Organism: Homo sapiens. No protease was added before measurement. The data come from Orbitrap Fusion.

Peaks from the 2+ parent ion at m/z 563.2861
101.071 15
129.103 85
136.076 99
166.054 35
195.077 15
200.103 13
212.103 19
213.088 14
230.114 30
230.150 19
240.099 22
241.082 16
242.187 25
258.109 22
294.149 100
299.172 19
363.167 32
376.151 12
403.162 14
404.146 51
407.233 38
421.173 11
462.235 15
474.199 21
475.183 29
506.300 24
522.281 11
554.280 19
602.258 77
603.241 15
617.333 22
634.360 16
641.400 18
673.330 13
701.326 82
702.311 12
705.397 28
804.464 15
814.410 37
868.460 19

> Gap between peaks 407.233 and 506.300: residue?
gap=99.067; residue=valine (V); residue mass=99.068

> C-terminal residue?
Methionine (M)

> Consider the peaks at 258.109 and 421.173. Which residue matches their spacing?
The residue mass of tyrosine (Y) is 163.063, which matches the gap of 163.064.

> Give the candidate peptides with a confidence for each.
QEYAQVIKM(ox) - 99%

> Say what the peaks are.
101.071 a1; 136.076 Imm-Y; 166.054 y1; 200.103 int. AQ; 230.114 a2; 230.150 y2-CH4SO; 240.099 b2-H2O; 241.082 b2-NH3; 242.187 int. IK; 258.109 b2; 294.149 y2; 299.172 int. AQV; 363.167 int. YAQ; 403.162 b3-H2O; 404.146 b3-NH3; 407.233 y3; 421.173 b3; 462.235 int. YAQV; 474.199 b4-H2O; 475.183 b4-NH3; 506.300 y4; 554.280 parent-H2O^2+; 602.258 b5-H2O; 603.241 b5-NH3; 617.333 y5-NH3; 634.360 y5; 641.400 y6-CH4SO; 701.326 b6-H2O; 702.311 b6-NH3; 705.397 y6; 804.464 y7-CH4SO; 814.410 b7-H2O; 868.460 y7

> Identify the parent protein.
Eukaryotic translation initiation factor 1A, Y-chromosomal (EIF1AY, O14602), residues 33 to 41; it is shared, with other genes numbering 1.

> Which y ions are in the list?
y1, y2, y3, y4, y5, y6 and y7.

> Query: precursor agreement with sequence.
Using the theoretical m/z of 563.2841, one obtains an error of +3.6 ppm.

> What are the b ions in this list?
b2 and b3.